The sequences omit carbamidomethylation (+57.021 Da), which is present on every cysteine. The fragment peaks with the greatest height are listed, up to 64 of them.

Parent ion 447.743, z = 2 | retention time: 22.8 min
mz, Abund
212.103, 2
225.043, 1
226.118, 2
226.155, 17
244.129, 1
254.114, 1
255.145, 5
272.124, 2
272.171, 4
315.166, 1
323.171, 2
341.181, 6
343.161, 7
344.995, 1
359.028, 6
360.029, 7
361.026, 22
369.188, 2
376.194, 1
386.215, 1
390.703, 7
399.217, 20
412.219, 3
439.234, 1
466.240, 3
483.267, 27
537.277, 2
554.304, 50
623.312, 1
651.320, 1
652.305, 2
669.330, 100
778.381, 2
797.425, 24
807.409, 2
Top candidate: PKDAPNPR [0.99]
Mods: none; Calculated mass: 893.4719 Da; Explained intensity: 83%; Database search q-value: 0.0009; Protein: NADH-ubiquinone oxidoreductase 30.4 kDa subunit-like protein (CTHT_0043400, G0S8U1); Position in protein: 48-55; Precursor neutral mass: 893.471 Da; Order not fixed by the main ion series: P7-R8
Matched peaks:
ion	m/z
internal PN	212.103
b2	226.155
internal KD	244.129
y2-NH3	255.145
y2	272.171
internal KDA	315.166
b3-H2O	323.171
b3	341.181
y3-NH3	369.188
y3	386.215
y7-NH3^2	390.703
y7^2	399.217
b4	412.219
y4-NH3	466.240
y4	483.267
y5-NH3	537.277
y5	554.304
b6	623.312
y6-H2O	651.320
y6-NH3	652.305
y6	669.330
y7	797.425

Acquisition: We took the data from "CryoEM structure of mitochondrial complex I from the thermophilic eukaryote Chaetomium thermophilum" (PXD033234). Species of origin: Thermochaetoides thermophila. enzyme=trypsin. These are HCD spectra acquired on Orbitrap Fusion Lumos.